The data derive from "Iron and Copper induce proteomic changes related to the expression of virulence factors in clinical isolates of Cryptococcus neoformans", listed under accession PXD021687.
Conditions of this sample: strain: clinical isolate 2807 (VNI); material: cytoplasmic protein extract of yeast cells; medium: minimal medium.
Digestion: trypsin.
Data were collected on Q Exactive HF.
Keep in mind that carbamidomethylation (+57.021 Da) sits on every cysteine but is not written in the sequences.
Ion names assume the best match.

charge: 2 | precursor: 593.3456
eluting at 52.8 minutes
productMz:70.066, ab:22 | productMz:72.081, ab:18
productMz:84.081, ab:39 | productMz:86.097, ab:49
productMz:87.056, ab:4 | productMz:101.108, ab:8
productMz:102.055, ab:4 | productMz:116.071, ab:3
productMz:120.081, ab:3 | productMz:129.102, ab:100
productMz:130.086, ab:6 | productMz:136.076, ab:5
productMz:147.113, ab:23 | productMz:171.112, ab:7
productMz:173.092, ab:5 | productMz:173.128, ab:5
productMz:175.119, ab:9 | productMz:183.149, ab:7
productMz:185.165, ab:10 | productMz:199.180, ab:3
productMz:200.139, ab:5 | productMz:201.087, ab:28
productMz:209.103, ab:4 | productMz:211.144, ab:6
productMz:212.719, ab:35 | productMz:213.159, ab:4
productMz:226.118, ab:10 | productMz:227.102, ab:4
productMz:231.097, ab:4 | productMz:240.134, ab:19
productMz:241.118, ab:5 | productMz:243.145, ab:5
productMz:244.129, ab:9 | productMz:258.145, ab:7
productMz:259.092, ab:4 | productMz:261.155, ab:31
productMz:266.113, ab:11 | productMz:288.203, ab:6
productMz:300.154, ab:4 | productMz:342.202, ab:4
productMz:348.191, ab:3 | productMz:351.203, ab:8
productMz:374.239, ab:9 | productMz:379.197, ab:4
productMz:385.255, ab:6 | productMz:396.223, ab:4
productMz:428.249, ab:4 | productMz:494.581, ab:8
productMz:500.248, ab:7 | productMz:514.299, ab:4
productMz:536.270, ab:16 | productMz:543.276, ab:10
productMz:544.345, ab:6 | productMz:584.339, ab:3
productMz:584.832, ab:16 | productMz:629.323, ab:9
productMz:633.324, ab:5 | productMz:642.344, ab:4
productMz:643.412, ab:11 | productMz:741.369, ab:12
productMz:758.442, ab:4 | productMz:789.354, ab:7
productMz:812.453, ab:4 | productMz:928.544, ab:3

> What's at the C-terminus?
K, lysine.

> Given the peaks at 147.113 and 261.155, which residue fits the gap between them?
Observed difference: 114.042. Matching residue: asparagine (N). Residue mass: 114.043.

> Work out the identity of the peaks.
y1 = 147.11 | y2 = 261.16 | y3 = 374.24 | y5 = 544.35 | y6 = 643.41 | y7 = 758.44 | y9 = 928.54 | b2 = 258.15 | b4 = 428.25 | b5 = 543.28 | b6 = 642.34 | b8 = 812.45 | y1-18 = 129.10 | y1-17 = 130.09 | y2-18 = 243.15 | y2-17 = 244.13 | b2-18 = 240.13 | b2-17 = 241.12 | a1 = 101.11 | p-18(2+) = 584.34 | p-17(2+) = 584.83 | internal-EGL = 300.15 | imm. V = 72.08 | imm. K-17 = 84.08 | imm. L/I = 86.10 | imm. N = 87.06 | imm. E = 102.06

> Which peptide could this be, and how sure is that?
KEGLDVGLINK
Probability correct: 0.99

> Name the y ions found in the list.
y1, y2, y3, y5, y6, y7 and y9.

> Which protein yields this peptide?
Transketolase (CNAG_03040, J9VM30), residues 551 to 561.

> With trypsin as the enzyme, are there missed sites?
1 skipped, after K1.